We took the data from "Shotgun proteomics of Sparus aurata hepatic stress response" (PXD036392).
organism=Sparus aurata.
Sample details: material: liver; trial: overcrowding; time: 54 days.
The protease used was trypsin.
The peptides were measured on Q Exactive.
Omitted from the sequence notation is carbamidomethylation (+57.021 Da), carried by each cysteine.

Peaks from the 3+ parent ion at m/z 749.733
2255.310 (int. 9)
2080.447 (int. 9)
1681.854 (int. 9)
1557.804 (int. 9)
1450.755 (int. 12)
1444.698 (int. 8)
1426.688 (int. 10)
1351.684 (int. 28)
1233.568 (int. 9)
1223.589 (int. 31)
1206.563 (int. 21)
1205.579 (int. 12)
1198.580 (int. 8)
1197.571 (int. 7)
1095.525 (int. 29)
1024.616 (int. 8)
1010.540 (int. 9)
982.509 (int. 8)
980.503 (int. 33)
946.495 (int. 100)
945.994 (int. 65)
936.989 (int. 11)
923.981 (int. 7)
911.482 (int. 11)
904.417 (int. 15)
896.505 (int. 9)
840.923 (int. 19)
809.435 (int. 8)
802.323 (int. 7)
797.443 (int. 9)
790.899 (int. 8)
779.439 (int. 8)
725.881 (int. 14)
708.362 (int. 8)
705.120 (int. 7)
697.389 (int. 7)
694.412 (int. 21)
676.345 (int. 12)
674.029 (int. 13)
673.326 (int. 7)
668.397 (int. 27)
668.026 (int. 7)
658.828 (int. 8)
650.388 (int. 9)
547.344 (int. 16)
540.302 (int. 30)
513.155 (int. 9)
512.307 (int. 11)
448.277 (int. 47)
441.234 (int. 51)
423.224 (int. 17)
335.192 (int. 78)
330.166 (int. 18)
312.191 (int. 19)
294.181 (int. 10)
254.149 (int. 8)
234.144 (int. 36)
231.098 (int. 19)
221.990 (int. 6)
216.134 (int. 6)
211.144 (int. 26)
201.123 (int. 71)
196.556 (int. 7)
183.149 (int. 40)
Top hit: DIKPITEVKQN(deam)GNDFVITSK [confident, 99%]
Modifications: deamidation on N11
Formula: C99H163N25O34
Cleavages seen: 14 of 19
Neutral mass: 2246.177 Da
Identified fragments:
183.149  PI-CO internal
201.123  a2
211.144  PI internal
216.134  y2-H2O
231.098  TE internal
234.144  y2
294.181  PIT-H2O internal
312.191  PIT internal
330.166  TEV internal
335.192  y3
441.234  PITE internal
448.277  y4
540.302  PITEV internal
547.344  y5
650.388  b6-H2O
668.397  b6
676.345  y12++
694.412  y6
725.881  y13++
797.443  b7
809.435  y7
840.923  y15++
896.505  b8
936.989  y17-H2O++
945.994  y17++
946.495  y17++ isotope
980.503  y9
1095.525  y10
1205.579  y11-H2O
1206.563  y11-NH3
1223.589  y11
1351.684  y12
1450.755  y13